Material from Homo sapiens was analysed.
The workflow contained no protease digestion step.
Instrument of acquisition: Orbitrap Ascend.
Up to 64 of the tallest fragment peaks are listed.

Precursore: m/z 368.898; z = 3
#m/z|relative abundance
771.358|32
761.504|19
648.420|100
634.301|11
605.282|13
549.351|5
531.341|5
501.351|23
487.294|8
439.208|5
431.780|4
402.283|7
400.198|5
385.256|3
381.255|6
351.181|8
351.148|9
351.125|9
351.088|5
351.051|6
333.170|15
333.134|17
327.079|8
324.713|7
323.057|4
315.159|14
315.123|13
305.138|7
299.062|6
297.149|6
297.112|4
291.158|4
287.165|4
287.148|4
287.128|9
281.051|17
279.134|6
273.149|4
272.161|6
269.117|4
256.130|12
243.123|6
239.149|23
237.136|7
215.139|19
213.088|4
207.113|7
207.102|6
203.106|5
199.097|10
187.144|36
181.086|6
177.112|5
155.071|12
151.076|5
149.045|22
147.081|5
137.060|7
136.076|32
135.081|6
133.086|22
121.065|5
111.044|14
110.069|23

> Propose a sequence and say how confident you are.
LETIFVRKV
Estimated probability: 0.99

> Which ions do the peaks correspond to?
402.28 is y3; 501.35 is y4; 648.42 is y5; 324.71 is y5++; 761.50 is y6; 381.26 is y6++; 431.78 is y7++; 385.26 is y3-NH3; 487.29 is y8-H2O++; 215.14 is a2; 531.34 is FVRK internal

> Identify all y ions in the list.
y3, y4, y5, y6 and y7.

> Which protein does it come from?
Autophagy-related protein 13 (ATG13, O75143), residues 366 to 374.